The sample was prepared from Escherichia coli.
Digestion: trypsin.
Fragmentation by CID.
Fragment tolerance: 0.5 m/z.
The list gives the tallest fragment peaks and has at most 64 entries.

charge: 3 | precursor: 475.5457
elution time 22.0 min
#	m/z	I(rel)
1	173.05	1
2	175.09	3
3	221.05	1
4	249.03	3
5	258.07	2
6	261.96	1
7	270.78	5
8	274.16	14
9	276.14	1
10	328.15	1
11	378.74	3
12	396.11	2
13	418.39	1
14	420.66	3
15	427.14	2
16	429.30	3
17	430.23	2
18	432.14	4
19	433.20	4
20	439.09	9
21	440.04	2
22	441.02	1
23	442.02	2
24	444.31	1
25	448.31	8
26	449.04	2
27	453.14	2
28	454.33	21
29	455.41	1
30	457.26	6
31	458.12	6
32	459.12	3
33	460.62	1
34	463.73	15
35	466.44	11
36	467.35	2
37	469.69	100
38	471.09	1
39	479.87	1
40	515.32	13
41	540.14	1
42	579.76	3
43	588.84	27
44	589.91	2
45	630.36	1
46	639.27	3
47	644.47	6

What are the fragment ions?
175.09 [y1 +R] | 270.78 [y5++] | 378.74 [y7++ +TD] | 429.30 [y8++ +T] | 515.32 [y10++ +AT] | 639.27 [y12++ +TF] | 249.03 [b2 +M[+15.9949]T] | 396.11 [b3 +F] | 439.09 [a4] | 469.69 [precursor-H2O+++]

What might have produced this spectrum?
M[+15.9949]TFATTTDGNHGR, probability 99%

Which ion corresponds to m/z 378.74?
The annotation at m/z 378.74 is y7++, which stands for the last 7 residues (TDGNHGR), charge 2+.

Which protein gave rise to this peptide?
Diaminopropionate ammonia-lyase (ygeX, P66901), residues 113 to 125.

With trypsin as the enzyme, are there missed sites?
It has none.